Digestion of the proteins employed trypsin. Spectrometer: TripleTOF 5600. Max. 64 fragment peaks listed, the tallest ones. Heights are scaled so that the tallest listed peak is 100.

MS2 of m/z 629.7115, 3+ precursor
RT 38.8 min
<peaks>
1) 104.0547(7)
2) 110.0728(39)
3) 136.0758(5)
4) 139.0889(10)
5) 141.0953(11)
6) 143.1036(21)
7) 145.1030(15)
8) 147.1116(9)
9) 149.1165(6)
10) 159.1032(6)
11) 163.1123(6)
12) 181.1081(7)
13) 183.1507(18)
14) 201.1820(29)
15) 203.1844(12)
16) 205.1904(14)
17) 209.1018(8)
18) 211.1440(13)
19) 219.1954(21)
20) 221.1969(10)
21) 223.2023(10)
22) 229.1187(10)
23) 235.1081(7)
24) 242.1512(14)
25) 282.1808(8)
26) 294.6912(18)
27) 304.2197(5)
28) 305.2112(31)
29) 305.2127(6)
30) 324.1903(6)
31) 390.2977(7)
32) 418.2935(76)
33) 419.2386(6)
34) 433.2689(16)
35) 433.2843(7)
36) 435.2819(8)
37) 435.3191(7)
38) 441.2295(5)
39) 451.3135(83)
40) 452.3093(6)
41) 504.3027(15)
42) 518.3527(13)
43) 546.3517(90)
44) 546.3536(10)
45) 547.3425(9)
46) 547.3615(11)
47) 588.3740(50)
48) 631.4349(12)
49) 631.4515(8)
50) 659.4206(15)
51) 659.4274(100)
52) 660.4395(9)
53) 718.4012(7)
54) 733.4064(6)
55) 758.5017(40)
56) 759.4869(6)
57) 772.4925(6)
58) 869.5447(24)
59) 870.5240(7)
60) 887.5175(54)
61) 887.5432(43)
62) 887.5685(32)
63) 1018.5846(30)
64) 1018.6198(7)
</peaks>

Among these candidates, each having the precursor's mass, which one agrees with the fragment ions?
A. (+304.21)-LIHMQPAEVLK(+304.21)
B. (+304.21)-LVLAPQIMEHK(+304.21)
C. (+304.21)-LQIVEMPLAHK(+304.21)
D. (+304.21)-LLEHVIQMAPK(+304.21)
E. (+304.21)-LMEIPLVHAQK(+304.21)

(C)
Tally of matched b and y ions: 2 for A, 4 for B, 12 for C, 2 for D and 2 for E.

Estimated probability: 99%
Fragment matches: imm M 104.05 | imm H 110.07 | int(AH-CO) 181.11 | int(AH) 209.10 | int(PL) 211.14 | int(VE) 229.12 | int(PLA) 282.18 | y2^2+ 294.69 | intact tag 305.21 | a1 390.30 | b1 418.29 | int(PLAH) 419.24 | y5^2+ 435.28 | y1 451.31 | a2 518.35 | b2 546.35 | y2 588.37 | a3 631.43 | b3 659.43 | b4 758.50 | y4 772.49 | y5 869.54 | b5-NH3 870.52 | b5 887.54 | b6 1018.58